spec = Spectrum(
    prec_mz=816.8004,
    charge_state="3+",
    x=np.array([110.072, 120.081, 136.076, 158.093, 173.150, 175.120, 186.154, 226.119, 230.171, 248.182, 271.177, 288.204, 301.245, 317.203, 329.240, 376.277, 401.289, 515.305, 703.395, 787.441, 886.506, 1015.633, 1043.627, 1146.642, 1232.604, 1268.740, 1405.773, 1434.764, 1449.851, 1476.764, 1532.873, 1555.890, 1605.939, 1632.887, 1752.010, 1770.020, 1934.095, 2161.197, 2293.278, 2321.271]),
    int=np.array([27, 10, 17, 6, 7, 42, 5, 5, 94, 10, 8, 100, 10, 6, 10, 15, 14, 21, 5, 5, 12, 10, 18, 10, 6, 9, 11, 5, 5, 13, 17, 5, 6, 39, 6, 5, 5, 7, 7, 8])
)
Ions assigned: y_1 at 175.120, y_2 at 288.204, y_12 at 1405.773, y_12^2+ at 703.395, y_15 at 1934.095, b_1 at 329.240, b_3 at 515.305, b_6 at 1043.627, b_8 at 1268.740, b_11 at 1555.890, b_13 at 1770.020, b_16 at 2161.197, y_1-17 at 158.093, y_2-17 at 271.177, b_13-18 at 1752.010, a_1 at 301.245, a_6 at 1015.633, int. PQ at 226.119, Y immonium at 136.076, intact tag at 230.171
Rank 1: [+229.1629]-VADNGK[+229.1629]PQLSSLTYIDIR (0.90)
Modifications: a TMT 6/10/11-plex tag on the N-terminus and a TMT 6/10/11-plex tag on K6; Molecular formula: C103[13C]8H184N26[15N]2O33; Theoretical neutral mass: 2447.3790 Da; Matched intensity: 63%; Bonds covered: 8 of 17; From protein: Protocadherin Fat 1 (FAT1, Q14517); Species: Homo sapiens; Residues whose order the peaks leave open: A2-D3, N4-K6, P7-Q8, L9-S11, L12-T13, Y14-D16

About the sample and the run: Sampled organism(s): Homo sapiens. Sample details: strain: iPSC line with NKX2-1 GFP and SFTPC tdTomato reporters; material: iPSC-derived alveolar epithelial type 2 cells; genotype: doxycycline-inducible KRAS G12D in AAVS1; extract: whole proteome; tmt mix: doxycycline vs vehicle. Protein digestion was performed with trypsin. The instrument in this experiment was Q Exactive HF-X. The peak lists were processed by MaxQuant, which moves fragments of known charge to their 1+ m/z.